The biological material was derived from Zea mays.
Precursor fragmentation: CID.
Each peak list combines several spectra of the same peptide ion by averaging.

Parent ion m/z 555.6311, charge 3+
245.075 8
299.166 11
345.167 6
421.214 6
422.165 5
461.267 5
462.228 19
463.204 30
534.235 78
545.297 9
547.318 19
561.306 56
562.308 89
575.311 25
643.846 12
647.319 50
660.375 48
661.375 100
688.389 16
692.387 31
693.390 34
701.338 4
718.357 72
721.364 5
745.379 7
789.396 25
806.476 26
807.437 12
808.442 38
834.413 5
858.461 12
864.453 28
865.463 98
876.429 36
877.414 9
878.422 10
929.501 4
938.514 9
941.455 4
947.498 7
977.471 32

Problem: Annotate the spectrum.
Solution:
299.166 → int. AIN
462.228 → b4
463.204 → y3
534.235 → y4
547.318 → a5
575.311 → b5
647.319 → y5
688.389 → b6
701.338 → y6-NH3
718.357 → y6
789.396 → y7
858.461 → b8-H2O
876.429 → y8
929.501 → b9-H2O
947.498 → b9
977.471 → y9

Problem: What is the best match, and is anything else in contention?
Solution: YAINLITSAALAC(+57.02)QR (confidence 99%)

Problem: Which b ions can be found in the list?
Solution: b4, b5, b6 and b9.